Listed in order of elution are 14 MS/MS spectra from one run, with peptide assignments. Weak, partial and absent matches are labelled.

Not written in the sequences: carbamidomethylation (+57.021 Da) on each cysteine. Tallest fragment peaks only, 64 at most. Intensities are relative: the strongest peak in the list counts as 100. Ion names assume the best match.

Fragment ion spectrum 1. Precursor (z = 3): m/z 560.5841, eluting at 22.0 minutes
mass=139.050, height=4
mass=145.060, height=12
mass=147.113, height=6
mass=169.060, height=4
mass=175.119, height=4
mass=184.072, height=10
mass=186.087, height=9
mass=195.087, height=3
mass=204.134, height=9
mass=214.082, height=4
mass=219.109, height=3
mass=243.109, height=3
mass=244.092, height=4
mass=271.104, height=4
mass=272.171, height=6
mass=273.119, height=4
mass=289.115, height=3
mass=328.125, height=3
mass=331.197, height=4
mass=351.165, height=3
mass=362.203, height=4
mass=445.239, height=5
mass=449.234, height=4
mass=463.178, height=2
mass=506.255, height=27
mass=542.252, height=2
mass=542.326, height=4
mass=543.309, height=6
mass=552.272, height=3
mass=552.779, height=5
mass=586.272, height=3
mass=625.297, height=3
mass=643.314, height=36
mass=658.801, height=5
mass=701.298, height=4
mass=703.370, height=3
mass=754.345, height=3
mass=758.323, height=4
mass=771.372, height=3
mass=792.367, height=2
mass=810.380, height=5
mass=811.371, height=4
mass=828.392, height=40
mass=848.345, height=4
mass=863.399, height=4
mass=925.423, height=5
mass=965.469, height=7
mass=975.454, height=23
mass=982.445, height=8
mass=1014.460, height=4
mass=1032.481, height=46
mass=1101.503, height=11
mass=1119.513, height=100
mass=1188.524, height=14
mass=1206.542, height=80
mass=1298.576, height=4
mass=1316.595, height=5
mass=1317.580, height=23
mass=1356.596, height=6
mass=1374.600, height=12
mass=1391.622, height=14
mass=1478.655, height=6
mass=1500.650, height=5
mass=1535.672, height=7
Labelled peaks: y1 147.113; y4 362.203; y12 1391.622; y13 1478.655; b3 289.115; y12-NH3 1374.600; b2-H2O 184.072; b3-H2O 271.104
First choice: NSSDFNMFLDFGASK 90%
Chemical formula: C74H106N18O25S
Mass error: +0.4 ppm
Share of listed intensity explained: 9%
From protein: Hypoxia up-regulated protein 1 (g.6713, A0A1B6EN71)

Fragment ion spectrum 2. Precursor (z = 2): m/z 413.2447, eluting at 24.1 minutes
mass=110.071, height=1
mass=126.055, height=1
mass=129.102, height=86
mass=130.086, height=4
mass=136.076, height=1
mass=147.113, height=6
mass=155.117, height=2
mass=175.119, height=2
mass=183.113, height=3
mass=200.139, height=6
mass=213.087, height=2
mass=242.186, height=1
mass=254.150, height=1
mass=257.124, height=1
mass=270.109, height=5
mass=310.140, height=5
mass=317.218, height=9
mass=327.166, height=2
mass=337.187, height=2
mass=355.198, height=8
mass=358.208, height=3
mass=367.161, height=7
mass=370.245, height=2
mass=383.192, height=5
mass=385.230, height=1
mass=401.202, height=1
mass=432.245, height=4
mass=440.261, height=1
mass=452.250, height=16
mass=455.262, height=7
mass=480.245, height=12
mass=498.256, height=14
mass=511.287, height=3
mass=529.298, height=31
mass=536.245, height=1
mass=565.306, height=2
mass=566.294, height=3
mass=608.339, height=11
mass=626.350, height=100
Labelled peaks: y1 147.113; y3 317.218; y4 432.245; y5 529.298; y6 626.350; b2 200.139; b6 566.294; y1-H2O 129.102; y1-NH3 130.086; y2-H2O 242.186; y5-H2O 511.287; y6-H2O 608.339; b2-NH3 183.113; internal PD 213.087; internal PDG 270.109; internal PPD 310.140; internal PPDG 367.161; internal PDGI 383.192; internal PPDGI 480.245
First choice: AKPPDGIK 99%
Chemical formula: C37H64N10O11
Mass error: -0.9 ppm
Share of listed intensity explained: 81%
From protein: Uncharacterized protein (g.20466, A0A1B6F4J5)

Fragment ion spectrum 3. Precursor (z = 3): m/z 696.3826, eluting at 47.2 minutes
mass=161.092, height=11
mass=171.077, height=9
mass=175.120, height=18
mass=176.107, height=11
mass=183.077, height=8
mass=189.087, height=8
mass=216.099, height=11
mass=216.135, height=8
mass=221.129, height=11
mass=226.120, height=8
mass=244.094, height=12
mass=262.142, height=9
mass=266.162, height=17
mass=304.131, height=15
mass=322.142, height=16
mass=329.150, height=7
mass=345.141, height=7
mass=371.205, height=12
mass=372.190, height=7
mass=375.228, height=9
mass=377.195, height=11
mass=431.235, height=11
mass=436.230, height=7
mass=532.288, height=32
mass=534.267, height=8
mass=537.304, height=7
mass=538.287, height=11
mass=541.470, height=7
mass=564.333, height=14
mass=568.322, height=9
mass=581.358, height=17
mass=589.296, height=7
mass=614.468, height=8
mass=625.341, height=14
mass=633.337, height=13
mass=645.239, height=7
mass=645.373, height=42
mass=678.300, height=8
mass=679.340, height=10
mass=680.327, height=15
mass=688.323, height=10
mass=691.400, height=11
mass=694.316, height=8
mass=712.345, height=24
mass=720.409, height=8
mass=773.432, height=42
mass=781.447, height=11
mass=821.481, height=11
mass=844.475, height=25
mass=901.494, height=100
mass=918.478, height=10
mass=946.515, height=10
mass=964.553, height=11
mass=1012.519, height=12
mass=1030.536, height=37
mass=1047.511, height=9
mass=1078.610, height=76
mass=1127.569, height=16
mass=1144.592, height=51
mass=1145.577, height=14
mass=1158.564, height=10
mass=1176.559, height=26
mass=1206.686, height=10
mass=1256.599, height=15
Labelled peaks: none made
First choice: unidentified

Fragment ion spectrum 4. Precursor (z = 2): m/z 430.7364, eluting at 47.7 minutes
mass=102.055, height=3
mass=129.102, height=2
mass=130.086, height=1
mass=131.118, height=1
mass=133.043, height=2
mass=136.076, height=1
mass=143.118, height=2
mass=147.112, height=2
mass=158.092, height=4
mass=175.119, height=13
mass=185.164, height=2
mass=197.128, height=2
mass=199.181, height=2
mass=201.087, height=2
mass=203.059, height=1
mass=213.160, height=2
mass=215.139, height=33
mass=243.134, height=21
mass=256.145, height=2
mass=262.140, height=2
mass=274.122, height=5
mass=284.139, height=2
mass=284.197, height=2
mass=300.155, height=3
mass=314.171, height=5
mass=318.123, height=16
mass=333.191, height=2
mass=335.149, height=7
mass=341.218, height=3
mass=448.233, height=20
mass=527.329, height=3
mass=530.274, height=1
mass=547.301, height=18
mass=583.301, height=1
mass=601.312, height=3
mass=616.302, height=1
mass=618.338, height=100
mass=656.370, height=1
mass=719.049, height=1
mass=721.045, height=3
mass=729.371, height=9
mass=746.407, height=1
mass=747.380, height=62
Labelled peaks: y1 175.119; y2 335.149; y3 448.233; y4 547.301; y5 618.338; y6 747.380; b2 243.134; b3 314.171; y1-NH3 158.092; y2-NH3 318.123; y4-NH3 530.274; y5-NH3 601.312; y6-H2O 729.371; a2 215.139; internal VL-CO 185.164; internal EA 201.087; internal VL 213.160; internal LC 274.122; internal AVL 284.197; internal EAV 300.155; Imm-E 102.055; Imm-C(cam) 133.043
First choice: IEAVLCR 99%
Chemical formula: C36H65N11O11S
Mass error: -0.4 ppm
Share of listed intensity explained: 90%
From protein: NADH dehydrogenase [ubiquinone] 1 beta subcomplex subunit 9 (g.20519, A0A1B6FYR4)

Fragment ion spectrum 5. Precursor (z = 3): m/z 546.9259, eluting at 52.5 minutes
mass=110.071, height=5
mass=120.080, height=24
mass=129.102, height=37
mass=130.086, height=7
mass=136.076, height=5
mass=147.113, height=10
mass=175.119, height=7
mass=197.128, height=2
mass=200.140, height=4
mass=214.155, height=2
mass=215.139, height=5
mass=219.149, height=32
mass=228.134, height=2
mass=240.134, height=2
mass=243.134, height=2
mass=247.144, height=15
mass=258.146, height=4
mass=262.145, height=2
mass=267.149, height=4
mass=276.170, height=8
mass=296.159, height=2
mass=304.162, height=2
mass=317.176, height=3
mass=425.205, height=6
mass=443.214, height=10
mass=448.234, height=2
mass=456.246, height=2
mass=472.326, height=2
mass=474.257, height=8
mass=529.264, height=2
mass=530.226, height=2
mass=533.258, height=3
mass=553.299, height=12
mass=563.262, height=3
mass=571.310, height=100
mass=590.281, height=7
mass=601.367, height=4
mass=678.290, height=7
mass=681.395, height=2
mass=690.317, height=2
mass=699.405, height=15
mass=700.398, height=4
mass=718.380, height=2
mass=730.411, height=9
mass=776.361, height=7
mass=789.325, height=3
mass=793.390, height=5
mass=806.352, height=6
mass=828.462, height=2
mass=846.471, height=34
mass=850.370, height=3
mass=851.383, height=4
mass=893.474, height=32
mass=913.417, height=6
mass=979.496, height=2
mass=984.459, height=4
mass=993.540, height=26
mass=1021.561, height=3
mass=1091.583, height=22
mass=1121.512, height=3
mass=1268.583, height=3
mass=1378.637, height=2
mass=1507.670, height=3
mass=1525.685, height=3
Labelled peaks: y1 147.113; y5 533.258; y6 590.281; y7 776.361; y8 913.417; y9 984.459; y10 1121.512; y11 1268.583; y13 1525.685; b2 243.134; y1-H2O 129.102; y1-NH3 130.086; y12-H2O 1378.637; y12-NH3++ 690.317; y13-H2O 1507.670; a2 215.139; Imm-H 110.071; Imm-F 120.080
First choice: LEQFHAHWGPSSDK 99%
Chemical formula: C74H103N21O22
Mass error: -1.7 ppm
Share of listed intensity explained: 23%
Probably co-isolated: AKYEELLAR, charge 2, m/z 546.81; its peaks: y1 175.119; b2 200.140; y4 472.326; y5 601.367; y6 730.411; y7 893.474

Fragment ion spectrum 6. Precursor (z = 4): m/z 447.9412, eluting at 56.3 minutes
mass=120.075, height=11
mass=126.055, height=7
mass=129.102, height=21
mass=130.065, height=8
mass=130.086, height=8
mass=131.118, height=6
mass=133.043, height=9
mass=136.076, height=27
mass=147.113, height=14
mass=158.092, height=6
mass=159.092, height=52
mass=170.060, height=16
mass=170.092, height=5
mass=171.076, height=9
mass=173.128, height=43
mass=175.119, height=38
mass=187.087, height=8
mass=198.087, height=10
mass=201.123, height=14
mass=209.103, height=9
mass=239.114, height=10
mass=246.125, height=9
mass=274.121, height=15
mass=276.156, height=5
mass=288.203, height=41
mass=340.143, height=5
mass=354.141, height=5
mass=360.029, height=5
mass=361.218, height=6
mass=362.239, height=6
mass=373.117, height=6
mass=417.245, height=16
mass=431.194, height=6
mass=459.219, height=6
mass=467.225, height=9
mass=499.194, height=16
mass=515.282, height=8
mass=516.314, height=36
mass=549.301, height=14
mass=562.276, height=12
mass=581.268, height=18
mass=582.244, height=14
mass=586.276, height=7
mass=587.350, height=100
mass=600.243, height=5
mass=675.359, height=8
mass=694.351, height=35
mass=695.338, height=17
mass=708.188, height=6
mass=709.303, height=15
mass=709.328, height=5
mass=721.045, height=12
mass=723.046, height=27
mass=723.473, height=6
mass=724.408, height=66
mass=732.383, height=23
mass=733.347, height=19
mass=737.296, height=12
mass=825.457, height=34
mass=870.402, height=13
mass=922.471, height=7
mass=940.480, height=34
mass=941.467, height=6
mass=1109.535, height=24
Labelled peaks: y1 147.113; y5 586.276; y6 733.347; y7 870.402; b2 274.121; y1-H2O 129.102; y1-NH3 130.086; a2 246.125; Imm-C(cam) 133.043
First choice: ICPDCAMAHFAACHK 90%
Chemical formula: C74H113N23O21S4
Mass error: -0.4 ppm
Share of listed intensity explained: 11%
From protein: Uncharacterized protein (g.15966, A0A1B6F3S4)
Probably co-isolated: QSWDTHAVELR, charge 3, m/z 447.89; its peaks: y1 175.119; y2 288.203; y3 417.245; y4 516.314; y5 587.350; y6 724.408; y7 825.457; y8 940.480

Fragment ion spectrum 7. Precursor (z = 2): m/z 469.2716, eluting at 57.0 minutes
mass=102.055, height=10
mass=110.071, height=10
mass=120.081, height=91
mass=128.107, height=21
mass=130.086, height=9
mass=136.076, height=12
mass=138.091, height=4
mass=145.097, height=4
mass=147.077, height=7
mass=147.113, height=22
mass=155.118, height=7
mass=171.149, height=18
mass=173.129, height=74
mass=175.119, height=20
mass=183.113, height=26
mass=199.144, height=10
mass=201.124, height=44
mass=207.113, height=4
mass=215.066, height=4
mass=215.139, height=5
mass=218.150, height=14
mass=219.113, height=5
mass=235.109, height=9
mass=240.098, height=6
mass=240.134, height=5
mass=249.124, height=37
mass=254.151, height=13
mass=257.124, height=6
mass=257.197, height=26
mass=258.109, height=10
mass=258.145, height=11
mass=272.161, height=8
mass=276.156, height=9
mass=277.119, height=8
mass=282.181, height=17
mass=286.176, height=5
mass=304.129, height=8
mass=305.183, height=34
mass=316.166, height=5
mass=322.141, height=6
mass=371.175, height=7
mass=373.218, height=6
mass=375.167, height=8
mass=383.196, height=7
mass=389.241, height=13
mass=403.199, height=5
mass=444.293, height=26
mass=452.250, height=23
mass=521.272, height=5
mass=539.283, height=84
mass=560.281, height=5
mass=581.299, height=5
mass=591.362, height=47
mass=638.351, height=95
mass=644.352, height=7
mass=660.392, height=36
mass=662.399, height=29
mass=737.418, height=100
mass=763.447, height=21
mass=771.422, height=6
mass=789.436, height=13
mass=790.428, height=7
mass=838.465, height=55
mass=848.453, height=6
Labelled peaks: none made
First choice: not identified

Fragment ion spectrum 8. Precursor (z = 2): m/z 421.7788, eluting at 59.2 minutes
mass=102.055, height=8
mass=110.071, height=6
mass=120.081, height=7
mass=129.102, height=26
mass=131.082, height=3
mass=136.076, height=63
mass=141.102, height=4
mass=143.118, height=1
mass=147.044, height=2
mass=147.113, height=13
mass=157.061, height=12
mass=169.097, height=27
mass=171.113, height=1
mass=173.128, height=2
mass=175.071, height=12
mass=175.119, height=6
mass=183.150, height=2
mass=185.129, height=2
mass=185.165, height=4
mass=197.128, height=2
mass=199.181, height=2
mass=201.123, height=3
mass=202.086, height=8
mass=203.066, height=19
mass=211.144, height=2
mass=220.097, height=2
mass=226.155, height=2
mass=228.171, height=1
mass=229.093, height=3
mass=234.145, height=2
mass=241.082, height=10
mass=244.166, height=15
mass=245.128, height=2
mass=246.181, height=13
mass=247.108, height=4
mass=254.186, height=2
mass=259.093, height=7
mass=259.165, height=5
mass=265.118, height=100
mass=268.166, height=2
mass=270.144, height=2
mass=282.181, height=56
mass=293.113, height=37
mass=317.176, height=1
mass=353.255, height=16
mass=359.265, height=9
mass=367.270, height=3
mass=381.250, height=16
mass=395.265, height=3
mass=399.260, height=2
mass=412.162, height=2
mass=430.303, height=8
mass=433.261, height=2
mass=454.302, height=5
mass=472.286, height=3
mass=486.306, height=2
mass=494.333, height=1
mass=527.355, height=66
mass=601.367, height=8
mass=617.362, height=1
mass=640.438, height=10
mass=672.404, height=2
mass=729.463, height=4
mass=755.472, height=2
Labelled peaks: y1 147.113; y2 244.166; y4 454.302; y5 601.367; y6 729.463; b4 486.306; y1-H2O 129.102; y2-H2O 226.155; Imm-F 120.081
First choice: IKFPLPK 90%
Chemical formula: C43H71N9O8
Mass error: +0.6 ppm
Share of listed intensity explained: 12%
Probably co-isolated: SDIPALVK, charge 2, m/z 421.75; its peaks: b2 203.066; y2 246.181; y3 359.265; y4 430.303; y5 527.355; y6 640.438

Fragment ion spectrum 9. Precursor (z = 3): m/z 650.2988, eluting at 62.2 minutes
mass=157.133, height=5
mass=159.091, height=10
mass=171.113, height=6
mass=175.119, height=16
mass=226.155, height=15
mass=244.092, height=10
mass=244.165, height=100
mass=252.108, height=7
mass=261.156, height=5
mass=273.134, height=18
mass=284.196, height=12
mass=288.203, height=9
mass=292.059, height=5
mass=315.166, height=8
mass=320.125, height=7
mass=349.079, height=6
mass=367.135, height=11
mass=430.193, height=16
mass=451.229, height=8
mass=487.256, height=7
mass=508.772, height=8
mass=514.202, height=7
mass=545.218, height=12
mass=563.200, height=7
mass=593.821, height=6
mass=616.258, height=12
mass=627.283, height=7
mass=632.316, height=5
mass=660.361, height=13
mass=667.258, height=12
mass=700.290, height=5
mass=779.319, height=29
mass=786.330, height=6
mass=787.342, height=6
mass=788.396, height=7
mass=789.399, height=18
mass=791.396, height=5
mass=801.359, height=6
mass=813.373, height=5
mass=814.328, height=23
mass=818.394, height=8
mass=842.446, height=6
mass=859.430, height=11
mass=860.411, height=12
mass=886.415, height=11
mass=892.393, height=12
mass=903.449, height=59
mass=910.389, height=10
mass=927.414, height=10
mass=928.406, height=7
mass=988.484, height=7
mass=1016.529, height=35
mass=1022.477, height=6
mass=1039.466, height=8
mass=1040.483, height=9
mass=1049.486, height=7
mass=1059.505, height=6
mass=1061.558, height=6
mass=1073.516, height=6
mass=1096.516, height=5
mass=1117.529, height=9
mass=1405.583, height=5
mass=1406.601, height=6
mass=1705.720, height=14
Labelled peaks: y2 244.165; y9 1022.477; b5 667.258; b6 814.328; b7 927.414; b14 1705.720; y2-H2O 226.155; b7-NH3 910.389; b13-NH3++ 787.342; a2 273.134; a6 786.330; internal DKA 315.166; internal DNH 367.135; internal ADDK 430.193; internal DNHF 514.202; Imm-W 159.091
First choice: NWDNHFIYADDKADPK 90%
Chemical formula: C88H121N23O28
Mass error: -0.3 ppm
Share of listed intensity explained: 36%
From protein: Uncharacterized protein (g.26515, A0A1B6G612)

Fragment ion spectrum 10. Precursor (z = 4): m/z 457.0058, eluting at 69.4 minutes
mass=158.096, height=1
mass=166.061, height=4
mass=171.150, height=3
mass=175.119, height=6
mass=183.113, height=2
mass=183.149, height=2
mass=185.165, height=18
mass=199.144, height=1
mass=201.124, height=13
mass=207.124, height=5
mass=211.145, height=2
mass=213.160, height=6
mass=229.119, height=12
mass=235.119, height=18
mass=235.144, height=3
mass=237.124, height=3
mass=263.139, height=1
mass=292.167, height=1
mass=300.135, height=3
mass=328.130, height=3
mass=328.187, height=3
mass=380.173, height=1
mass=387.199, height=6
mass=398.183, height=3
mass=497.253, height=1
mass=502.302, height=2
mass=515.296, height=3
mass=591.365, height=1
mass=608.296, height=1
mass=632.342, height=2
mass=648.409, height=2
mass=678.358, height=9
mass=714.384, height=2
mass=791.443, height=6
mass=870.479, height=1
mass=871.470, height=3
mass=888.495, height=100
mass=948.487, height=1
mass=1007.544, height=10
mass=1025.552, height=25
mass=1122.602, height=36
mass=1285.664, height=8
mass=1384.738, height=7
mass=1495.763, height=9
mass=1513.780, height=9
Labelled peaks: y1 175.119; y3 387.199; y4 515.296; y5 678.358; y6 791.443; y7 888.495; y8 1025.552; y9 1122.602; y10 1285.664; y11 1384.738; y12 1513.780; b2 213.160; y7-H2O 870.479; y7-NH3 871.470; y8-H2O 1007.544; y12-H2O 1495.763; a2 185.165; internal VV-CO 171.150; internal PL-CO 183.149; internal VV 199.144; internal VE-CO 201.124; internal PH-CO 207.124; internal PL 211.145; internal VE 229.119; internal PH 235.119; internal VY-CO 235.144; internal VY 263.139; internal YK 292.167; internal VVE 328.187; internal YPH 398.183; internal VYPH 497.253; internal PLYK 502.302; internal PLYKPD 714.384
First choice: LVVEVYPHPLYKPDR 99%
Chemical formula: C87H133N21O22
Mass error: +0.4 ppm
Share of listed intensity explained: 93%
From protein: Peptidase S1 domain-containing protein (g.13287, A0A1B6GE75)

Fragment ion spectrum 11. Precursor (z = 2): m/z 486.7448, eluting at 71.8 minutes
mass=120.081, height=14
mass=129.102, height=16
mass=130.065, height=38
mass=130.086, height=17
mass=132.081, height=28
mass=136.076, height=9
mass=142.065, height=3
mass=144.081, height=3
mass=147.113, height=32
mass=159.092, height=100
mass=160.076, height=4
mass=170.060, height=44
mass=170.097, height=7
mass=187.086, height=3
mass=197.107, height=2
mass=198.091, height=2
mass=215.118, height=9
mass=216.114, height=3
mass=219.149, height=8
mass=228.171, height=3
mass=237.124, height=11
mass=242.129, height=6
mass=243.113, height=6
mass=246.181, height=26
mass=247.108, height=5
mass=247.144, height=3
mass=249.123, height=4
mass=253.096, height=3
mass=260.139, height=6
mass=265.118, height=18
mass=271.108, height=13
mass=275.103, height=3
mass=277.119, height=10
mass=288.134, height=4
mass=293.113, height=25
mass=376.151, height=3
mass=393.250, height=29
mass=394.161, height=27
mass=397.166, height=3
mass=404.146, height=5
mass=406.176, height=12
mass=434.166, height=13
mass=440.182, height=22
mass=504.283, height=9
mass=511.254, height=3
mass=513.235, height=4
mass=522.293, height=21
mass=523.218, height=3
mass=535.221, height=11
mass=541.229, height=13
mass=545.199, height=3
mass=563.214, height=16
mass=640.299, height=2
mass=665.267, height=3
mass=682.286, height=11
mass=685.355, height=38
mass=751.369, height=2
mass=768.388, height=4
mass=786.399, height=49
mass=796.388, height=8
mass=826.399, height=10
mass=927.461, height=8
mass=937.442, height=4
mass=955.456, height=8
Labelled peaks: y1 147.113; y2 246.181; y3 393.250; y4 522.293; y5 685.355; y6 786.399; b2 288.134; y1-H2O 129.102; y1-NH3 130.086; y2-H2O 228.171; y4-H2O 504.283; y6-H2O 768.388; a2 260.139; internal FV-CO 219.149; internal TY-CO 237.124; internal TY-H2O 247.108; internal FV 247.144; internal EF-CO 249.123; internal TY 265.118; internal YE-H2O 275.103; internal EF 277.119; internal YE 293.113; internal TYE-H2O 376.151; internal TYE 394.161; internal YEF 440.182; internal TYEF 541.229; Imm-F 120.081; Imm-Y 136.076; Imm-W 159.092
First choice: WTYEFVK 99%
Chemical formula: C49H65N9O12
Mass error: -0.2 ppm
Share of listed intensity explained: 63%
From protein: SHSP domain-containing protein (g.19462, A0A1B6F6S9)

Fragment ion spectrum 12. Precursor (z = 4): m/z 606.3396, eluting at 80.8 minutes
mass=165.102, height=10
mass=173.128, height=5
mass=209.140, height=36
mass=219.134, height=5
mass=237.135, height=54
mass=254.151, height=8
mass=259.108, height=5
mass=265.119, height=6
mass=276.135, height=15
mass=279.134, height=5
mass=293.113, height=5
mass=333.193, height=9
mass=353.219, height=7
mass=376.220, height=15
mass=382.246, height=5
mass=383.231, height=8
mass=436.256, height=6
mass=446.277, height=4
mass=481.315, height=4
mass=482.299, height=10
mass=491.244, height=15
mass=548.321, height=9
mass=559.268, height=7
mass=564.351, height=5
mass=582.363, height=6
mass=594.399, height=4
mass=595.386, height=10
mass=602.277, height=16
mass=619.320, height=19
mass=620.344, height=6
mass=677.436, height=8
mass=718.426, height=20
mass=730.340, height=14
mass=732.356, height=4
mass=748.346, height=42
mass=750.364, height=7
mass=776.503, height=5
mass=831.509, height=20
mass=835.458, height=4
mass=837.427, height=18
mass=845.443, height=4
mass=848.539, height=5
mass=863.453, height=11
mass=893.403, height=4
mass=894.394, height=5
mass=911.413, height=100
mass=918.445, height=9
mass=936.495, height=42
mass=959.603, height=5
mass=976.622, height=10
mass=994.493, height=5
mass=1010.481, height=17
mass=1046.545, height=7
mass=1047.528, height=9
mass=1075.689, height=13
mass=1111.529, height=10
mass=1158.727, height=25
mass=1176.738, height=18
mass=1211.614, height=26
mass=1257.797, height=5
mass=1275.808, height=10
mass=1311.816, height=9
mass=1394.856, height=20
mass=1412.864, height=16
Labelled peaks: y4 376.220; y5 491.244; y7 748.346; y8 911.413; y9 1010.481; y10 1111.529; b2 237.135; b5 548.321; b7 718.426; b8 831.509; b9 959.603; b13 1311.816; b14 1412.864; y6-NH3 602.277; y7-H2O 730.340; y8-H2O 893.403; b14-H2O 1394.856; a2 209.140; internal PGV 254.151; internal YE-CO 265.119; internal YE 293.113; internal PGVV 353.219; internal KPGV 382.246; internal PTLA 383.231; internal PTLAV 482.299; internal PTLAVL 595.386
First choice: HVPTLAVLKPGVVTVYEQDGTAK 99%
Chemical formula: C110H180N28O33
Mass error: +1.0 ppm
Share of listed intensity explained: 57%

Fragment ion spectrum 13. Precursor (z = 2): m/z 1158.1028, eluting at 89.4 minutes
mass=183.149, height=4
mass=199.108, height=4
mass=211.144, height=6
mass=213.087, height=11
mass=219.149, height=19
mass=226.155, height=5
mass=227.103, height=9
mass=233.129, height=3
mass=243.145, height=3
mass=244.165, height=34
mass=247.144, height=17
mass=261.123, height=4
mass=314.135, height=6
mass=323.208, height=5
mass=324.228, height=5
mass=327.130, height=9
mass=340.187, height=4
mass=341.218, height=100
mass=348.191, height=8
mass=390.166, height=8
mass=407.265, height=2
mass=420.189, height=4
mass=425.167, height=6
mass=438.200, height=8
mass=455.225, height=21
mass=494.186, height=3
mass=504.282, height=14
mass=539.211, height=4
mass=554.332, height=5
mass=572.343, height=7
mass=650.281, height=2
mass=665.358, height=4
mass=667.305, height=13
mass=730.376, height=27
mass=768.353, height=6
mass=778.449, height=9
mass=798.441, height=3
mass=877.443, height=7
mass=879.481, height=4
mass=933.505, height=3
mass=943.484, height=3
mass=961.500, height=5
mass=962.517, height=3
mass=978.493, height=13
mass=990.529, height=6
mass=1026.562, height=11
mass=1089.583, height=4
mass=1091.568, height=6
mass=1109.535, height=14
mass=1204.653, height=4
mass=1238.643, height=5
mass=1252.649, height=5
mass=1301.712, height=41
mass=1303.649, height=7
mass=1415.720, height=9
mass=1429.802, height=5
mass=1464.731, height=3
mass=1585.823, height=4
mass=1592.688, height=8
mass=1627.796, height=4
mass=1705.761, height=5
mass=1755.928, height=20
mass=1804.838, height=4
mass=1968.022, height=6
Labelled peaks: y2 244.165; y3 341.218; y4 504.282; y6 730.376; y7 877.443; y8 978.493; y9 1091.568; y10 1204.653; y11 1301.712; y12 1429.802; y15 1755.928; y17 1968.022; b2 247.144; b3 348.191; b14 1585.823; y2-H2O 226.155; y3-H2O 323.208; a2 219.149; internal PL-CO 183.149; internal TP 199.108; internal PL 211.144; internal PD 213.087; internal PE 227.103; internal YP-CO 233.129; internal NK 243.145; internal YP 261.123; internal TPD 314.135; internal PLI 324.228; internal PDN 327.130; internal PEY 390.166; internal PDPD 425.167; internal PDNK 455.225; internal PDPDN 539.211; internal PLITF 572.343; internal PDNKPL 665.358; internal PDPDNK 667.305
First choice: FVTPDPDNKPLITFPEYPPK 99%
Chemical formula: C111H163N23O31
Mass error: +1.1 ppm
Share of listed intensity explained: 76%

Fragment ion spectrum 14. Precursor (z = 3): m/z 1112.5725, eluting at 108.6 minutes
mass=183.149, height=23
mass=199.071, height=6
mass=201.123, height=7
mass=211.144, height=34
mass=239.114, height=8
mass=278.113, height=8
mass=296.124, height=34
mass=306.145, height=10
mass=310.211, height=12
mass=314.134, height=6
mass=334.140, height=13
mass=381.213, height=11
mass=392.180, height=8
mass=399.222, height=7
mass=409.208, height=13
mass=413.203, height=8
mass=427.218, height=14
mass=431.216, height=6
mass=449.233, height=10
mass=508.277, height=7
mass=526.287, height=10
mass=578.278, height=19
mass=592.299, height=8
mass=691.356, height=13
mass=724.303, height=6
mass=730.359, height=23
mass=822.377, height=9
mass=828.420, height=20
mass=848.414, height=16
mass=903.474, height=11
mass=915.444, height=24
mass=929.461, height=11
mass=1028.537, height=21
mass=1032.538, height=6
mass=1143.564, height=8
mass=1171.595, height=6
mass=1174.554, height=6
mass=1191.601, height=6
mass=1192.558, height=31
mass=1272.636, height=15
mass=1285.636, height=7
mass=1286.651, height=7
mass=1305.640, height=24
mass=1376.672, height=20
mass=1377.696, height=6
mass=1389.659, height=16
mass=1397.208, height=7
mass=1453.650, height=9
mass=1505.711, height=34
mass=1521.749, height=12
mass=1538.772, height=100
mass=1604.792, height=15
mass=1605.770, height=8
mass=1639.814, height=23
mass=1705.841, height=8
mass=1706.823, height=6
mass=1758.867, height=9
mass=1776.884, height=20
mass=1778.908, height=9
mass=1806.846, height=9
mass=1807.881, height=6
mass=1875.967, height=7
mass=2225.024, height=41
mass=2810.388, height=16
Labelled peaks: y4 449.233; y5 578.278; y6 691.356; y7 828.420; y8 915.444; y9 1028.537; y10 1143.564; y12 1285.636; y15 1538.772; y16 1639.814; y17 1776.884; y18 1875.967; y26 2810.388; b3 314.134; b4 427.218; b5 526.287; y15-NH3 1521.749; y17-H2O 1758.867; y26-NH3++ 1397.208; b2-H2O 199.071; b3-H2O 296.124; b4-H2O 409.208; b5-H2O 508.277; a4 399.222; internal PL-CO 183.149; internal VT 201.123; internal PL 211.144; internal HT 239.114; internal PLV 310.211; internal LYD 392.180; internal TELS 431.216
First choice: ESPLVTELSLYDIVHTPGVAADLSHIETNSK 99%
Chemical formula: C147H235N37O51
Mass error: +0.7 ppm
Share of listed intensity explained: 55%
From protein: Malate dehydrogenase (g.17591, A0A1B6F1E5)

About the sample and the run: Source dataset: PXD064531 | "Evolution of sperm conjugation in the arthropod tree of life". Recorded for this sample: organism: Cuerna striata; material: spermatostyles (pooled from several males); extract: SDS-PAGE gel slice, in-gel tryptic digest; fraction: gel slice 4. Protease: trypsin. MS instrument: Orbitrap Fusion Lumos.